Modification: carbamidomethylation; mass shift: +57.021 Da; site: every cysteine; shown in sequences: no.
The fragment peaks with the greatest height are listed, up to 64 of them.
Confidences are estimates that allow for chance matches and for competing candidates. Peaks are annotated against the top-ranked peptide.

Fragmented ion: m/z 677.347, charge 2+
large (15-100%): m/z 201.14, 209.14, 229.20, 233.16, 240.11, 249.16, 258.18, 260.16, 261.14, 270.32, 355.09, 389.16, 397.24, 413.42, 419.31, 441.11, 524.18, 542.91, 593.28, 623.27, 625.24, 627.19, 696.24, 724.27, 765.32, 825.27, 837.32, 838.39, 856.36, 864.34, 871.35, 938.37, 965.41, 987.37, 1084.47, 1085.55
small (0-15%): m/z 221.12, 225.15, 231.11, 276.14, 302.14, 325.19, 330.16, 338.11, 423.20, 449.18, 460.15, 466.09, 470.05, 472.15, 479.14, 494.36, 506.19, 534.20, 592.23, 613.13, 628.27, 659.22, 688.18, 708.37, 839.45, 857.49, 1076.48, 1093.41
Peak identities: 260.16 y2 +IK; 397.24 y3 +H; 625.24 y5 +PM; 696.24 y6 +A; 856.36 y7 +C; 987.37 y8 +M; 494.36 y8++; 1084.47 y9 +P; 542.91 y9++; 592.23 y10++ +V; 1076.48 b10-H2O; 857.49 y7 isotope; 1085.55 y9 isotope
Top candidate: GIVPMCAPMHIK (99%)
Mods: only the fixed ones; Chemical formula: C59H100N16O14S3; Bond coverage: 8 of 11; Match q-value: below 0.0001; Organism: Bacillus subtilis; Stretches of unproven order: G1-I2, P8-M9, I11-K12

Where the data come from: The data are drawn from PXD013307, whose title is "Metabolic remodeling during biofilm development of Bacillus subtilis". The sample under study is from Bacillus subtilis subsp. subtilis NCIB 3610 = ATCC 6051 = DSM 10. Conditions of this sample: strain: NCIB 3610; material: pellicle biofilm cells; time: 28 h. Proteolysis was carried out with trypsin. Tandem mass spectra were obtained by HCD. Fragment masses are of low resolution, good to about 0.5 m/z.